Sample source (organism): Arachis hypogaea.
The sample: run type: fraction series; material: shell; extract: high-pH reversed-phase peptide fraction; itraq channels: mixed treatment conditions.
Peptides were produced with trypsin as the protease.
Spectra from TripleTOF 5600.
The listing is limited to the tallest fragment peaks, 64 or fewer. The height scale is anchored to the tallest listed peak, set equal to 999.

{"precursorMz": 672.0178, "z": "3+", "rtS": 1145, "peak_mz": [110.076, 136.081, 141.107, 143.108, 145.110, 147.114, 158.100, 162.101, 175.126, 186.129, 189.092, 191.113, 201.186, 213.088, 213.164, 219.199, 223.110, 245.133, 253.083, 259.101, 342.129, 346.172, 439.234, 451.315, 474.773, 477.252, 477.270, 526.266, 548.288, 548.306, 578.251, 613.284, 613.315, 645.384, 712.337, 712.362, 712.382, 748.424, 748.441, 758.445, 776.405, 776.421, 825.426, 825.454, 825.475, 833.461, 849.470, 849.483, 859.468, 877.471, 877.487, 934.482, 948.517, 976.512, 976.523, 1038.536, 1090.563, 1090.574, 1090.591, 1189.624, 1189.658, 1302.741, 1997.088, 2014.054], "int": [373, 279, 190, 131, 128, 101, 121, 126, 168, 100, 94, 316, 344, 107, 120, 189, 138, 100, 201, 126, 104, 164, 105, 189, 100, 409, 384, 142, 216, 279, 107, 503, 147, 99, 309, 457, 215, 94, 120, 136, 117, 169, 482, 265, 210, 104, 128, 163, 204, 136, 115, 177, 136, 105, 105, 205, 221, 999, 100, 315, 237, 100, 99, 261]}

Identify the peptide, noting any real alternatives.
(+304.21)-REGETVNVLVSYTSR - confident

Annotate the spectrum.
526.266 -> y4, 613.284 -> y5 +S, 712.362 -> y6 +V, 825.454 -> y7 +L, 776.421 -> b4, 877.471 -> b5 +T, 439.234 -> b5²⁺, 976.523 -> b6 +V, 1090.574 -> b7 +N, 1189.658 -> b8 +V, 1302.741 -> b9 +L, 346.172 -> y3-NH3, 859.468 -> b5-H2O, 748.424 -> a4, 849.470 -> a5

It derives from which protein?
Legume lectin domain-containing protein (Ahy_B09g098981, A0A444XSK8), residues 195 to 209 (shared; other genes: 1).

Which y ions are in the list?
y4, y5, y6 and y7.

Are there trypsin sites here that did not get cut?
Total missed: 1 (after R1).

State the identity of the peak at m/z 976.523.
m/z: 976.523 | Ion: b6 | Description: the first 6 residues (REGETV), charge 1+